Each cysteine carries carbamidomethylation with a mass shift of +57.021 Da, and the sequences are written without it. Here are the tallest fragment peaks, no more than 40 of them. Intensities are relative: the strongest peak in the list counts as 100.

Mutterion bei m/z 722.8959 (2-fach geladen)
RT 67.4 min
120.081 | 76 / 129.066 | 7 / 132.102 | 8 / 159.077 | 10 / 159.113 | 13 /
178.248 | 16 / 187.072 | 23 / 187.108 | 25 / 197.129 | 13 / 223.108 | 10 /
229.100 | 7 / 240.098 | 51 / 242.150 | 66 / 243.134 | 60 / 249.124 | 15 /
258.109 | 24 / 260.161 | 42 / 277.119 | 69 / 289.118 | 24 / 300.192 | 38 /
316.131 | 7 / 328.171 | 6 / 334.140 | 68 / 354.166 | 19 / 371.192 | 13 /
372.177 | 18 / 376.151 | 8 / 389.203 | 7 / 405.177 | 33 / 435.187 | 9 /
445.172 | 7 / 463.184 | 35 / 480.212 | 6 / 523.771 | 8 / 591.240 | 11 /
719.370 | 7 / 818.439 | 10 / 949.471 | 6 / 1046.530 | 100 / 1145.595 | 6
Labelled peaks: 1046.53 [y9], 300.19 [b3], 187.11 [b2], 159.11 [a2], 818.44 [y7], 523.77 [y9^2+], 719.37 [y6], 328.17 [int VPM], 1145.60 [y10], 949.47 [y8]
Proposed peptide: SVLVPMVVEQTSR
Confidence: 99%
Other contenders: -
Modifications: none; Chemical formula: C62H109N17O20S; Precursor error: +1.2 ppm; Backbone bonds with an ion: 6 of 12; Order taken from the database: S1-V2, V8-R13

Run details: The sample analysed here came from Moorella thermoacetica ATCC 39073. Peptides were generated by digestion with trypsin. Fragmentation: HCD; instrument: Orbitrap Fusion Lumos.